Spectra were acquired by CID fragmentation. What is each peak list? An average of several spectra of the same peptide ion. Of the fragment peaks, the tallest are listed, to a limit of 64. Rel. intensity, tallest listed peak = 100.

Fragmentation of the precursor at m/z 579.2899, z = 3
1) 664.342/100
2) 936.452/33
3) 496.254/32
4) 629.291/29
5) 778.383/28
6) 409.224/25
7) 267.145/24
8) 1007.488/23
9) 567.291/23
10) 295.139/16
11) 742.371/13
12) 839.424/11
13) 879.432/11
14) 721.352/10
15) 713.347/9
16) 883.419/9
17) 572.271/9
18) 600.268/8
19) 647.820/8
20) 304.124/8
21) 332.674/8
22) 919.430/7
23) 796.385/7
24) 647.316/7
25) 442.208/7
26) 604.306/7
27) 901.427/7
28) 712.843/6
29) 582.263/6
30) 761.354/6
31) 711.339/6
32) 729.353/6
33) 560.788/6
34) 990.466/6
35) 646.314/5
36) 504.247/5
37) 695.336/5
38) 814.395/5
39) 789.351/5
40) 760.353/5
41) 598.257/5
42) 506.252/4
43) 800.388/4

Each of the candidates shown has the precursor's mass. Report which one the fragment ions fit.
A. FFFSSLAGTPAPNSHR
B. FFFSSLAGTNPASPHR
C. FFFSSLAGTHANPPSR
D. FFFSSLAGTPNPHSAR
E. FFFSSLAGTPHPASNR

Candidate B, FFFSSLAGTNPASPHR. Looking at matched b and y ions, we get 13 for A, 18 for B, 13 for C, 14 for D and 13 for E.

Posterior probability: 0.99
Ion assignments: 409.224 is y3+, 496.254 is y4+, 567.291 is y5+, 664.342 is y6+, 332.674 is y6++, 778.383 is y7+, 879.432 is y8+, 936.452 is y9+, 1007.488 is y10+, 504.247 is y10++, 560.788 is y11++, 604.306 is y12++, 647.820 is y13++, 721.352 is y14++, 295.139 is b2+, 442.208 is b3+, 729.353 is b6+, 800.388 is b7+, 647.316 is y6-NH3+, 761.354 is y7-NH3+, 919.430 is y9-NH3+, 990.466 is y10-NH3+, 712.843 is y14-NH3++, 598.257 is b5-H2O+, 711.339 is b6-H2O+, 267.145 is a2+, 713.347 is y14-NH3++ isotope